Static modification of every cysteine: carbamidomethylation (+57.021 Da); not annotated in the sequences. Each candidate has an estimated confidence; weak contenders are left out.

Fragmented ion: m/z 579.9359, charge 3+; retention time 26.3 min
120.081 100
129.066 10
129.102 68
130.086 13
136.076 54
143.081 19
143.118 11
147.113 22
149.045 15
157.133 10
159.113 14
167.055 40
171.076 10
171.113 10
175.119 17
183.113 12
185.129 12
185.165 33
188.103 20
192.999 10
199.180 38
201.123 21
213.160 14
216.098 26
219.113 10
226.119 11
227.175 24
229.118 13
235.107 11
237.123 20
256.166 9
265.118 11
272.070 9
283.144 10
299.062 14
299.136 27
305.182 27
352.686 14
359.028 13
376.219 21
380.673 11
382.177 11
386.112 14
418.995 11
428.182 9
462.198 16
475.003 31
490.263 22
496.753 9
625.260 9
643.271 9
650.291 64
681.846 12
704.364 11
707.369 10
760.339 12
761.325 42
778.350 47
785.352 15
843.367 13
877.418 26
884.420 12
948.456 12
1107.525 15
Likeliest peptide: NTTYYFAVQCNAGTK
Confidence: high
PTMs: only the fixed ones
Theoretical neutral mass: 1736.7828 Da
Mass error: +1.8 ppm
Peak annotations: 120.08 [immonium F]; 129.07 [int. AG]; 129.10 [y1-H2O]; 130.09 [y1-NH3]; 136.08 [immonium Y]; 143.12 [int. AV-CO]; 147.11 [y1]; 171.11 [int. AV]; 188.10 [a2]; 216.10 [b2]; 219.11 [int. FA]; 237.12 [y5-NH3++]; 265.12 [int. TY]; 299.14 [b3-H2O]; 305.18 [y3]; 376.22 [y4]; 380.67 [y7-H2O++]; 382.18 [int. YFA]; 428.18 [int. TYY]; 462.20 [b4-H2O]; 490.26 [y5]; 625.26 [b5-H2O]; 643.27 [b5]; 650.29 [y6]; 760.34 [y7-H2O]; 761.33 [y7-NH3]; 778.35 [y7]; 843.37 [b7-H2O]; 877.42 [y8]; 948.46 [y9]

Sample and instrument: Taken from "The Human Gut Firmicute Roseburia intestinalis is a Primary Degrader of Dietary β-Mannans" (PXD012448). The sample material stems from Roseburia intestinalis L1-82. The sample: strain: L1-82; genome: PRJNA30005; medium: YCFA with 0.5% acetylated galactoglucomannan; time: mid-exponential phase. The protease here was trypsin. Setup: Q Exactive, HCD.